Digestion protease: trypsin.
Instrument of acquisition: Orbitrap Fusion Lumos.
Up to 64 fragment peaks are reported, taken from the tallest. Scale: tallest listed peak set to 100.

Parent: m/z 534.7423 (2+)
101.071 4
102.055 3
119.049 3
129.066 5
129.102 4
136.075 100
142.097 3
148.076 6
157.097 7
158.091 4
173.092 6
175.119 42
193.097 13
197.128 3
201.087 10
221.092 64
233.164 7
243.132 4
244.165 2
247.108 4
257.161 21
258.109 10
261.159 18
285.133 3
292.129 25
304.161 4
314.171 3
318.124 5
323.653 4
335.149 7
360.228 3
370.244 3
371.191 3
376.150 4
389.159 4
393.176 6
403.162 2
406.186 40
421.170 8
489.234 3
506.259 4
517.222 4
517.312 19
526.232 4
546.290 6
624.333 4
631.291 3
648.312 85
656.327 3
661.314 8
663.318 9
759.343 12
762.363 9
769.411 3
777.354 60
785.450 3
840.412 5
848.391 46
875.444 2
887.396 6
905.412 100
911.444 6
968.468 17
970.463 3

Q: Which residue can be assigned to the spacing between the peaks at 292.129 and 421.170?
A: The gap equals 129.041 and corresponds to glutamate (E), which has a residue mass of 129.043.

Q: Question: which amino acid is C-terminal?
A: Arginine (R)

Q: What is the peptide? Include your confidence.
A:
#1 YGAELEAC(+57.02)R (confident, 99%)

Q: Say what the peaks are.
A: 175.119 -> y1; 335.149 -> y2; 406.186 -> y3; 648.312 -> y5; 777.354 -> y6; 848.391 -> y7; 905.412 -> y8; 221.092 -> b2; 292.129 -> b3; 421.170 -> b4; 158.091 -> y1-NH3; 318.124 -> y2-NH3; 389.159 -> y3-NH3; 517.222 -> y4-H2O; 631.291 -> y5-NH3; 759.343 -> y6-H2O; 887.396 -> y8-H2O; 403.162 -> b4-H2O; 193.097 -> a2; 393.176 -> a4; 526.232 -> p-NH3 2+; 101.071 -> internal GA-CO; 129.066 -> internal GA; 173.092 -> internal AE-CO; 201.087 -> internal AE; 243.132 -> internal EL; 258.109 -> internal GAE; 314.171 -> internal AEL; 371.191 -> internal GAEL; 102.055 -> Imm-E; 136.075 -> Imm-Y